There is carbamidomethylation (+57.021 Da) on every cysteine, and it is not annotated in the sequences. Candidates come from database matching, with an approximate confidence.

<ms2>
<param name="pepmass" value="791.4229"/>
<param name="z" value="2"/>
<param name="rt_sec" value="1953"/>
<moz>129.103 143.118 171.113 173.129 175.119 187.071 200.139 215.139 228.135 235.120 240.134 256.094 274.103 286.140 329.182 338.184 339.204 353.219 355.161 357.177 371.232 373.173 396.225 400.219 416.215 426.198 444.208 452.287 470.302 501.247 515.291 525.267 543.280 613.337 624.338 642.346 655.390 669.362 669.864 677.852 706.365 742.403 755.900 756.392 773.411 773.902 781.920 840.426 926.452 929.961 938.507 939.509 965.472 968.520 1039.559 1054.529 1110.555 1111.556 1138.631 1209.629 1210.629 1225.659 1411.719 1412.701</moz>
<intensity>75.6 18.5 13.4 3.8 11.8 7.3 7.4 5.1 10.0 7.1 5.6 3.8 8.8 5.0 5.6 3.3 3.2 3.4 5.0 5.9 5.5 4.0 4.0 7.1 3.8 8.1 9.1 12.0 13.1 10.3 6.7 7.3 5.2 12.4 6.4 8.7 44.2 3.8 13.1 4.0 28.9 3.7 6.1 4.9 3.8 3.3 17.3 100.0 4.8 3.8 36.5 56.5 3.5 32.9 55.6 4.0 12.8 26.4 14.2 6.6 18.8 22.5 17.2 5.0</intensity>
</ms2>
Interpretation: AVGESVAKPLEYYR
Assignment confidence: 0.99
Lower-ranked matches: none
Modifications: none
Formula: C72H112N18O22
Calculated monoisotopic mass: 1580.8199 Da
Observed mass: 1580.831 Da
Order taken from the database: P9-E11
Peak labels:
175.12  y1
338.18  y2
501.25  y3
840.43  y6
968.52  y7
1039.56  y8
1138.63  y9
1225.66  y10
613.34  y10^2+
677.85  y11^2+
1411.72  y12
706.37  y12^2+
755.90  y13^2+
171.11  b2
228.14  b3
357.18  b4
444.21  b5
543.28  b6
742.40  b8
426.20  b5-H2O
525.27  b6-H2O
143.12  a2
200.14  a3
329.18  a4
416.22  a5
187.07  GE internal
256.09  GES-H2O internal
274.10  GES internal
286.14  VGE internal
373.17  VGES internal

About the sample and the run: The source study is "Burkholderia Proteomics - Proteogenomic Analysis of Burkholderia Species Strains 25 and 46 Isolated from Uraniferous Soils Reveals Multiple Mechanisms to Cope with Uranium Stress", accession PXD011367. Derived from Burkholderia sp. H5.7(2011). Cell pellets lysed in SDS buffer with freeze-thaw and bead beating; SDS-PAGE lanes cut into four sections, in-gel trypsin digestion; nanoLC C18 60 min gradient, Q Exactive HF data-dependent MS/MS; three technical replicates. Sample conditions: strain: SRS-46; genome: SAMN08567954; material: cells; treatment: untreated (no uranium); dose: 0 µM uranium; time: 1 day; medium: 4 M medium with 0.04% yeast extract. Digested with trypsin.